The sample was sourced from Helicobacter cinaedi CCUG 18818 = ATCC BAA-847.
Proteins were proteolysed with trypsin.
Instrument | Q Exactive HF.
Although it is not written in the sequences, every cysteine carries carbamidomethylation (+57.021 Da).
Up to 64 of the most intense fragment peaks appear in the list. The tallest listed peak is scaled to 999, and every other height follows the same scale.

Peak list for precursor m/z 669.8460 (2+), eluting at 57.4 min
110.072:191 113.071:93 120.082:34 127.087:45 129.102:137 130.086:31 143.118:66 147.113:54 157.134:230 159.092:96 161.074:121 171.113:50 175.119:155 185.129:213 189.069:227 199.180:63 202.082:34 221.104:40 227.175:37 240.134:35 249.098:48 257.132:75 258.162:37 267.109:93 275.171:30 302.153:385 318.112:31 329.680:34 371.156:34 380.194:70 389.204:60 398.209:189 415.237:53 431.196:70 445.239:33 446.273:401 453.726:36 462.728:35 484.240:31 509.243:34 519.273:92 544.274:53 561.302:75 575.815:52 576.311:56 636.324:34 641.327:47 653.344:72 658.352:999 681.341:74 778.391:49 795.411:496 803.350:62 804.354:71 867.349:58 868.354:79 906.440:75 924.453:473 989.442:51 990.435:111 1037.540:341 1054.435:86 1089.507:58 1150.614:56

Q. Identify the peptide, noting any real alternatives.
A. GMIIEHPN[+0.9840]SAIR
Conf.: 0.99
Other candidates: none found

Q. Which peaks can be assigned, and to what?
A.
ion	m/z
imm. H	110.072
AI-CO internal	157.134
a2	161.074
y1	175.119
AI internal	185.129
b2	189.069
II-CO internal	199.180
II internal	227.175
EH-H2O internal	249.098
EH internal	267.109
b3	302.153
y6^2+	329.680
PN[+0.9840]SA internal	371.156
IEH internal	380.194
y7-H2O^2+	389.204
y7^2+	398.209
b4	415.237
y4	446.273
y8-H2O^2+	453.726
y8^2+	462.728
PN[+0.9840]SAI internal	484.240
y9^2+	519.273
y5	561.302
y10^2+	575.815
a6	653.344
y6	658.352
b6	681.341
b7	778.391
y7	795.411
y8-H2O	906.440
y8	924.453
y9	1037.540
y10	1150.614

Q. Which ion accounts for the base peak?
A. The ion y6 gives the peak at m/z 658.352; it corresponds to the last 6 residues (PNSAIR), charge 1+.

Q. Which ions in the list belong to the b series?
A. b2, b3, b4, b6 and b7.

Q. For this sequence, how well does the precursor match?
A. Error in ppm: +1.0 (calculated m/z 669.8454).

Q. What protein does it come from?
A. Fumarate reductase flavoprotein subunit (frdA, A0AAI8MPC7), residues 603 to 614.